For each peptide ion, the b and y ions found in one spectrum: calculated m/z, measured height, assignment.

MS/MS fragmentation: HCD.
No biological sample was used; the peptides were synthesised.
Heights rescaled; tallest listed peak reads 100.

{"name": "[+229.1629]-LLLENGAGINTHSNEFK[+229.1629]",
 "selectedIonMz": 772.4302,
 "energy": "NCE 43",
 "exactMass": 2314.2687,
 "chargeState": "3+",
 "productMz": [343.254, 376.276, 456.338, 495.764, 523.344, 546.288, 569.422, 652.387, 698.465, 812.508, 853.462, 869.529, 940.567, 990.521, 997.588, 1091.568, 1110.672, 1205.611, 1224.715, 1325.763, 1375.717],
 "abundance": [81, 56, 100, 10, 61, 2, 68, 22, 62, 27, 73, 45, 32, 14, 71, 4, 11, 4, 10, 2, 2],
 "label": ["b1", "y1", "b2", "y6^2+", "y2", "y7^2+", "b3", "y3", "b4", "b5", "y5", "b6", "b7", "y6", "b8", "y7", "b9", "y8", "b10", "b11", "y10"]}

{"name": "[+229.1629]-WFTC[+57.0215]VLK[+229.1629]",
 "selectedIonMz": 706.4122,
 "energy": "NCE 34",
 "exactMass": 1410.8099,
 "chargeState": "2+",
 "productMz": [376.276, 416.250, 489.360, 563.318, 588.428, 664.366, 748.459, 824.396, 849.507, 923.465, 996.575, 1036.549],
 "abundance": [72, 94, 59, 48, 25, 29, 41, 35, 78, 47, 100, 42],
 "label": ["y1", "b1", "y2", "b2", "y3", "b3", "y4", "b4", "y5", "b5", "y6", "b6"]}

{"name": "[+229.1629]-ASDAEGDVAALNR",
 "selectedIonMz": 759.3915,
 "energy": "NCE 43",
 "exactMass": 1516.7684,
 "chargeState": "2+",
 "productMz": [175.119, 289.162, 301.207, 388.239, 402.246, 473.283, 503.266, 544.320, 574.303, 643.389, 703.346, 758.416, 760.367, 815.437, 875.394, 944.480, 974.463, 1015.517, 1045.500, 1116.537, 1130.544, 1217.576],
 "abundance": [100, 20, 48, 21, 13, 12, 95, 13, 39, 79, 18, 3, 9, 16, 99, 4, 13, 22, 13, 5, 2, 3],
 "label": ["y1", "y2", "b1", "b2", "y3", "y4", "b3", "y5", "b4", "y6", "b5", "y7", "b6", "y8", "b7", "y9", "b8", "y10", "b9", "b10", "y11", "y12"]}

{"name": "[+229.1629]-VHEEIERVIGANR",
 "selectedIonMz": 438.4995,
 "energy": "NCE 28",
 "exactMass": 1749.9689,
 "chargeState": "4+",
 "productMz": [175.119, 209.114, 233.652, 265.656, 289.162, 298.174, 329.239, 343.205, 360.199, 362.695, 374.875, 393.241, 407.898, 417.220, 419.237, 429.233, 445.592, 457.762, 464.600, 466.298, 474.920, 483.758, 488.279, 514.304, 526.293, 530.305, 561.809, 578.825, 595.340, 611.343, 629.373, 643.347, 667.885, 696.396, 711.876, 724.383, 731.914],
 "abundance": [11, 2, 100, 4, 4, 66, 56, 3, 5, 55, 19, 23, 7, 62, 11, 5, 8, 57, 6, 89, 17, 4, 4, 97, 4, 12, 3, 99, 4, 3, 5, 70, 2, 4, 1, 4, 5],
 "label": ["y1", "y4^2+", "b2^2+", "y5^2+", "y2", "b3^2+", "b1", "y9^3+", "y3", "b4^2+", "b7^3+", "y7^2+", "b8^3+", "y4", "b5^2+", "y11^3+", "b9^3+", "y8^2+", "b10^3+", "b2", "y12^3+", "b6^2+", "b11^3+", "y9^2+", "b12^3+", "y5", "b7^2+", "y10^2+", "b3", "b8^2+", "y6", "y11^2+", "b9^2+", "b10^2+", "y12^2+", "b4", "b11^2+"]}

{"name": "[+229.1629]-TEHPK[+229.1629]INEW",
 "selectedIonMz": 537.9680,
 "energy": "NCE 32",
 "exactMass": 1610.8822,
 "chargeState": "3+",
 "productMz": [205.097, 299.163, 331.218, 334.140, 347.690, 448.183, 460.260, 508.292, 526.319, 576.822, 582.861, 597.319, 639.882, 704.403, 918.525, 1015.577],
 "abundance": [11, 30, 4, 4, 4, 4, 79, 23, 74, 4, 36, 100, 36, 26, 8, 25],
 "label": ["y1", "b3^2+", "b1", "y2", "b4^2+", "y3", "b2", "y6^2+", "b5^2+", "y7^2+", "b6^2+", "b3", "b7^2+", "b8^2+", "y5", "y6"]}

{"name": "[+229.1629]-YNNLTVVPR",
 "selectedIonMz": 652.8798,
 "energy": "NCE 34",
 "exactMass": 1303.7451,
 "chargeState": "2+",
 "productMz": [175.119, 272.172, 371.240, 393.234, 470.309, 507.276, 571.356, 621.319, 684.440, 734.403, 798.483, 835.451, 912.526, 934.520, 1033.588, 1130.641],
 "abundance": [45, 82, 25, 53, 15, 25, 26, 40, 19, 38, 20, 74, 60, 100, 94, 13],
 "label": ["y1", "y2", "y3", "b1", "y4", "b2", "y5", "b3", "y6", "b4", "y7", "b5", "y8", "b6", "b7", "b8"]}

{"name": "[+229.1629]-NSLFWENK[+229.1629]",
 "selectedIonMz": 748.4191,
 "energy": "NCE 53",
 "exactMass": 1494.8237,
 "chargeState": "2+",
 "productMz": [344.213, 376.276, 431.245, 490.319, 544.329, 619.361, 691.398, 805.441],
 "abundance": [72, 17, 100, 10, 38, 6, 11, 3],
 "label": ["b1", "y1", "b2", "y2", "b3", "y3", "b4", "y4"]}

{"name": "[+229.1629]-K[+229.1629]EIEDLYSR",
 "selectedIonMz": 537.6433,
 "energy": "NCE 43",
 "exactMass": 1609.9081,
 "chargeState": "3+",
 "productMz": [175.119, 262.151, 294.218, 358.739, 415.281, 425.214, 479.802, 537.316, 538.298, 593.858, 653.325, 675.389, 718.906, 782.368, 895.452, 1024.495, 1073.624],
 "abundance": [44, 8, 7, 34, 8, 5, 9, 100, 46, 9, 6, 2, 3, 4, 4, 3, 2],
 "label": ["y1", "y2", "b1^2+", "b2^2+", "b3^2+", "y3", "b4^2+", "b5^2+", "y4", "b6^2+", "y5", "b7^2+", "b8^2+", "y6", "y7", "y8", "b5"]}

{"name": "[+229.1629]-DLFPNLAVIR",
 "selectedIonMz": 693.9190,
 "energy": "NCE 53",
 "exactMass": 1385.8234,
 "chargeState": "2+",
 "productMz": [175.119, 288.203, 345.197, 387.271, 458.281, 571.393, 605.350, 685.436, 702.402, 782.488, 816.445, 929.557, 1042.641],
 "abundance": [40, 7, 100, 3, 46, 1, 52, 1, 3, 3, 17, 2, 2],
 "label": ["y1", "y2", "b1", "y3", "b2", "y5", "b3", "y6", "b4", "y7", "b5", "y8", "y9"]}

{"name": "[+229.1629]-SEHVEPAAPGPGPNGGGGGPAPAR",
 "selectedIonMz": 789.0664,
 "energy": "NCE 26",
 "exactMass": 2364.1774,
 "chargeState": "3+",
 "productMz": [175.119, 292.156, 341.690, 343.209, 406.211, 454.737, 490.256, 504.254, 525.775, 574.301, 581.292, 583.304, 602.812, 609.802, 658.329, 679.849, 682.363, 693.847, 739.385, 785.397, 796.406, 811.415, 979.505, 1007.502, 1050.542, 1064.523, 1161.576, 1204.616, 1218.597, 1315.650, 1358.690],
 "abundance": [3, 1, 2, 2, 11, 4, 17, 6, 26, 3, 26, 3, 7, 4, 100, 5, 7, 11, 2, 2, 3, 21, 7, 7, 41, 2, 7, 6, 7, 22, 2],
 "label": ["y1", "b3^2+", "b4^2+", "y3", "b5^2+", "b6^2+", "b7^2+", "y12^2+", "b8^2+", "b9^2+", "y14^2+", "b3", "b10^2+", "y15^2+", "y16^2+", "b12^2+", "y8", "y17^2+", "y9", "b14^2+", "y10", "b5", "b7", "y12", "b8", "y13", "y14", "b10", "y15", "y16", "b12"]}

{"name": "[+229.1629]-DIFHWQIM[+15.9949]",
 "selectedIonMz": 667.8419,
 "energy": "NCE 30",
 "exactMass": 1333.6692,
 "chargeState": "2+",
 "productMz": [166.053, 279.137, 345.197, 371.708, 407.196, 458.281, 464.748, 528.777, 585.319, 593.275, 605.350, 730.334, 742.409, 928.488, 1056.546],
 "abundance": [9, 18, 2, 19, 4, 4, 27, 100, 35, 5, 14, 2, 32, 9, 7],
 "label": ["y1", "y2", "b1", "b4^2+", "y3", "b2", "b5^2+", "b6^2+", "b7^2+", "y4", "b3", "y5", "b4", "b5", "b6"]}